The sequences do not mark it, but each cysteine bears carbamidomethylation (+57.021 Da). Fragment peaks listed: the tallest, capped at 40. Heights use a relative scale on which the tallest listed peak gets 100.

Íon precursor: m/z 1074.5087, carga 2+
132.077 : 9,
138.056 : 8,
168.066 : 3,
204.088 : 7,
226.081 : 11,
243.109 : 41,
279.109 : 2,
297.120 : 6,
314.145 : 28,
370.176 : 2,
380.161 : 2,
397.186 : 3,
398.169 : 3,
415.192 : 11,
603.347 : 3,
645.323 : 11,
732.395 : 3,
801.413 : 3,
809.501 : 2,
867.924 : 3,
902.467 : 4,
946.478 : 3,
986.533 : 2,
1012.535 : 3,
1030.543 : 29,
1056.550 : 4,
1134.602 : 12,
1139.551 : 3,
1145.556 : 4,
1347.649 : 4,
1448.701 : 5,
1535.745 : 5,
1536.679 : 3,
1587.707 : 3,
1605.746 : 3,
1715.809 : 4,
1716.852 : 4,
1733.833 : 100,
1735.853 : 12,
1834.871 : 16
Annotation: {"y6": 645.323, "y7": 801.413, "y8": 902.467, "y9": 1030.543, "y10": 1145.556, "y12": 1347.649, "y13": 1448.701, "y14": 1535.745, "y16": 1733.833, "y17": 1834.871, "b2": 243.109, "b3": 314.145, "b4": 415.192, "y9-H2O": 1012.535, "y16-H2O": 1715.809, "b2-NH3": 226.081, "b3-NH3": 297.120, "b4-H2O": 397.186, "b4-NH3": 398.169}
Candidate peptides:
1. NQATPTSTTTDQTRPAQSDK [99%]
Calculated mass: 2147.0091 Da
Matched intensity: 76%
Bonds covered: 11 of 19
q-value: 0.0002
Taxon: Apis mellifera
Precursor neutral mass: 2147.003 Da
Order not shown by the fragments: N1-Q2, P5-T6, P15-K20

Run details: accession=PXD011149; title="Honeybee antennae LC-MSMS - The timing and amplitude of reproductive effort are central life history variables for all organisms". Sample organism: Apis mellifera. The proteins were cleaved with trypsin. Instrument = Q Exactive.